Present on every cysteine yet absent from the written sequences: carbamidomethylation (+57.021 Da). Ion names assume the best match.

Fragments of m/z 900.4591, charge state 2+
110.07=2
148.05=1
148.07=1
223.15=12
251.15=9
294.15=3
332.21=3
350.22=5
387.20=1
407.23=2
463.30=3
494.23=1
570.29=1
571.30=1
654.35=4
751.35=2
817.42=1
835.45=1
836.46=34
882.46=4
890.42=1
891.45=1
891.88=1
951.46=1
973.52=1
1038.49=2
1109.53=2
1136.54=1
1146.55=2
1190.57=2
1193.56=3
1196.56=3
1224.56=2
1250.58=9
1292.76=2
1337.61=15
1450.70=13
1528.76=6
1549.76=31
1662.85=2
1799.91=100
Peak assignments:
y3 +PS[Formyl]R: 387.20
y6 +PGL: 654.35
y7 +Y: 817.42
y10 +STM: 1136.54
y11 +G: 1193.56
y12 +G: 1250.58
y13 +S: 1337.61
y14 +L: 1450.70
y15 +V: 1549.76
y16 +I: 1662.85
b2 +HI: 251.15
b3 +V: 350.22
b4 +L: 463.30
b11: 1146.55
b3-H2O: 332.21
a2: 223.15
prec-H2O++: 891.45
prec: 1799.91
immonium H: 110.07
Peptide: HIVLSGGSTMYPGLPS[Formyl]R, 85%; alternatively none of these, 15%
Molecular formula: C79H126N22O24S; Calculated monoisotopic mass: 1798.9036 Da; Mass error: +0.0 ppm; Share of listed intensity explained: 75%; Bond coverage: 10 of 16; Source protein: Actin-related protein 2 (Actr2, P61161); Location: 300-316; Species: Mus musculus; Observed mass: 1798.904 Da; Order not shown by the fragments: S8-M10, P12-L14, P15-R17

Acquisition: Sample source (organism): Mus musculus. The sample: material: CD4+ effector T cells; extract: Strep-Tactin affinity purification of PD-1 complexes. The protein sample was treated with trypsin for digestion. What were the spectra measured on? Orbitrap Fusion Lumos. These are deconvoluted peaks, so an ion of higher charge, the precursor included, can appear at its 1+ m/z.